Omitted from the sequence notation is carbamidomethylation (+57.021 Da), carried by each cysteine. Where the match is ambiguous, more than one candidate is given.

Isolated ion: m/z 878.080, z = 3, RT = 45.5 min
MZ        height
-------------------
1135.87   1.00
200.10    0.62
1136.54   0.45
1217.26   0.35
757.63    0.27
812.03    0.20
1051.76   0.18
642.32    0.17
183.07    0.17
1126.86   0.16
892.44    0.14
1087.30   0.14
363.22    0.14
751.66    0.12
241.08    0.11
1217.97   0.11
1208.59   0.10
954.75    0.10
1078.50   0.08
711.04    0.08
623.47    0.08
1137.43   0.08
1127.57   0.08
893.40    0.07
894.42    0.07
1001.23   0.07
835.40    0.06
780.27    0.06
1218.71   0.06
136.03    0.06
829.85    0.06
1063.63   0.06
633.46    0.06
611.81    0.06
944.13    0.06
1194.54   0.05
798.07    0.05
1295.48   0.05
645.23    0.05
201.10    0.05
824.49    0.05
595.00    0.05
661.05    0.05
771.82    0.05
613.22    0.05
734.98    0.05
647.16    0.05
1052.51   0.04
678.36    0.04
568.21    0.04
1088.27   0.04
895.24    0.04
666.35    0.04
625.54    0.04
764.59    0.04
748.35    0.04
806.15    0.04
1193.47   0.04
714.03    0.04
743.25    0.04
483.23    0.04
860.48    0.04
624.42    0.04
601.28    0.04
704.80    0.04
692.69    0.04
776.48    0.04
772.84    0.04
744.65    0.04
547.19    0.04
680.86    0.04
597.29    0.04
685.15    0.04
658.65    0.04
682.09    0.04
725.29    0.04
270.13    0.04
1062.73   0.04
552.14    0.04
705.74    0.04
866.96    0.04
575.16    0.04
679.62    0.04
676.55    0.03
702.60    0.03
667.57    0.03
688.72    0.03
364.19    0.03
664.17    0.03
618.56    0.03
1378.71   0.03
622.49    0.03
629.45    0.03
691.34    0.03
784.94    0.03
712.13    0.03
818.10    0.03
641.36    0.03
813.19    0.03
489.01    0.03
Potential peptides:
* AQYPATNVEVAGHTDSVGPDAYNQK (99%)
PTMs: none
Formula: C113H170N32O41
Calculated monoisotopic mass: 2631.2201 Da
Matched intensity: 49%
Bonds covered: 11 of 24
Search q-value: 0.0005
Cleavage: one end was not made by the enzyme
Stretches of unproven order: A1-Q2, T6-N7, V8-G12, H13-T14, S16-V17, P19-D20, A21-K25
What each peak is:
136.03  immonium Y
183.07  b2-NH3
200.10  b2
363.22  b3
364.19  b3 isotope
601.28  b12^2
623.47  y5
624.42  y5 isotope
751.66  y22-H2O^3 or y22-NH3^3
757.63  y22^3
812.03  y23^3
835.40  y7
892.44  y8
893.40  y8 isotope
944.13  y18^2
1051.76  y20^2
1078.50  y10
1087.30  y21^2
1126.86  y22-H2O^2 or y22-NH3^2
1135.87  y22^2
1193.47  y11
1217.26  y23^2

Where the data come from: Protein digestion was performed with trypsin. Acquisition: HCD on Orbitrap Fusion. Expect fragment mass errors of up to 0.5 m/z.